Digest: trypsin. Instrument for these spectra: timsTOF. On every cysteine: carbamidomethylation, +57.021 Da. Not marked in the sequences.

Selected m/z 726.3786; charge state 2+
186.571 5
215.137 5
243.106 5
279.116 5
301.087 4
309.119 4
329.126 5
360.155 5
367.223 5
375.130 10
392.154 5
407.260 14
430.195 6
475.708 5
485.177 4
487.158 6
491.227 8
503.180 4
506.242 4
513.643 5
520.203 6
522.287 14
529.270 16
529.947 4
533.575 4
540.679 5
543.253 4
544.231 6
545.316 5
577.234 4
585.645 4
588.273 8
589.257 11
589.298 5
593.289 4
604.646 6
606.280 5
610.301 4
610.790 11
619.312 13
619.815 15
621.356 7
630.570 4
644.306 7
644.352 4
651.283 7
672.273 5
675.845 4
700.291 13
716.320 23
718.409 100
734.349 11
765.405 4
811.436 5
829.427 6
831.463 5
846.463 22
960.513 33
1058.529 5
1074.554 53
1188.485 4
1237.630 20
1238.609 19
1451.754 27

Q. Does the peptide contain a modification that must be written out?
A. No modifications to list.

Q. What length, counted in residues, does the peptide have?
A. 12 amino acid residues.

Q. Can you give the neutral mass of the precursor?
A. Mass (neutral) 1450.743 Da, computed as (m/z − 1.00728) × 2.

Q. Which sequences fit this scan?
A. TLYNNQPVDFLK (near certain)

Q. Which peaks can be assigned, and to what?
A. [(407.260, "y3"), (522.287, "y4"), (621.356, "y5"), (718.409, "y6"), (846.463, "y7"), (960.513, "y8"), (1074.554, "y9"), (1237.630, "y10"), (619.312, "y10++"), (675.845, "y11++"), (215.137, "b2"), (606.280, "b5"), (734.349, "b6"), (829.427, "y7-NH3"), (529.270, "y9-NH3++"), (610.301, "y10-H2O++"), (610.790, "y10-NH3++"), (588.273, "b5-H2O"), (589.257, "b5-NH3"), (716.320, "b6-H2O"), (243.106, "internal NQ"), (392.154, "internal YNN"), (619.815, "y10++ M+1")]

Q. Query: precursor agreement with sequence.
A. By calculation the m/z is 726.3801, which means an error of -2.1 ppm.

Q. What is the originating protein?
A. Bleomycin hydrolase (BLMH, A0AAA9S1Z8), residues 311 to 322.

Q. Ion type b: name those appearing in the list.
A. b2, b5 and b6.